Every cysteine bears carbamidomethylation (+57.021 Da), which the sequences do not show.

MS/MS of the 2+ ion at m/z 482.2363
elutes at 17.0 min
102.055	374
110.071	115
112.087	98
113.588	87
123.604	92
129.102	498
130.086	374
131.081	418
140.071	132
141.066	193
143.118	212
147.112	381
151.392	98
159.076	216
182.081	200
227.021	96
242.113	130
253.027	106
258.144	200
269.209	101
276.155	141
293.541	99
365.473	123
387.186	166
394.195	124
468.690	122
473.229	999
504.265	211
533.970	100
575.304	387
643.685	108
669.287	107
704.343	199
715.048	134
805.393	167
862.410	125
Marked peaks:
- 147.112: y1
- 276.155: y2
- 504.265: y4
- 575.304: y5
- 704.343: y6
- 805.393: y7
- 862.410: y8
- 159.076: b2
- 129.102: y1-H2O
- 130.086: y1-NH3
- 258.144: y2-H2O
- 387.186: y3-H2O
- 394.195: y7-H2O(2+)
- 141.066: b2-H2O
- 242.113: b3-H2O
- 131.081: a2
- 473.229: p-H2O(2+)
- 102.055: imm. E
Sequences that fit:
  TGTEAVEEK [99%]
Formula: C39H66N10O18
Theoretical neutral mass: 962.4557 Da
Explained intensity: 71%
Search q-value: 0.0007
Species: Brugia malayi
Measured neutral mass: 962.458 Da
Order taken from the database: V6-E7

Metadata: The sample is from Brugia malayi. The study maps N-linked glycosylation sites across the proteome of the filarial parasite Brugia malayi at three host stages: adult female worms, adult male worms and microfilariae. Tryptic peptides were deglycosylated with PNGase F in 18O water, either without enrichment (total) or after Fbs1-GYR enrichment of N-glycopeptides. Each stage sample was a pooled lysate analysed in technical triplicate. Sample conditions: material: whole worms; time: adult female; treatment: PNGase F deglycosylation in 18O water; extract: total tryptic peptides (no enrichment). Proteins were cut into peptides with trypsin. Recorded with HCD fragmentation (instrument: Q Exactive).